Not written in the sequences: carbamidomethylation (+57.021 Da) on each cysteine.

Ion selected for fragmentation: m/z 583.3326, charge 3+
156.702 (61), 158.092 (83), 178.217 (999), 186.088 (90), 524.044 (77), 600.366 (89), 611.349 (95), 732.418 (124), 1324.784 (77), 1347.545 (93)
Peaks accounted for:
y5 600.366
y11^2 611.349
y12^2 732.418
b2 186.088
a2 158.092
First choice: NAVK[GG]ANISVHPDKLK
Reliability: 90%
Not ruled out: none found
Elemental formula: C76H130N24O23 | Calculated monoisotopic mass: 1746.9741 Da | Explained intensity: 27% | Backbone bonds with an ion: 4 of 14 | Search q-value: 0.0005 | Neutral mass: 1746.976 Da

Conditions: The biological material was derived from Homo sapiens. The sample: strain: HEK293T; material: cells; genotype: mysterin RING finger and RZ finger mutant (H4014N/H4509A) overexpression; extract: K-ε-GG ubiquitin remnant peptide enrichment. The digesting enzyme was trypsin. Recorded with HCD fragmentation (instrument: Orbitrap Fusion Lumos).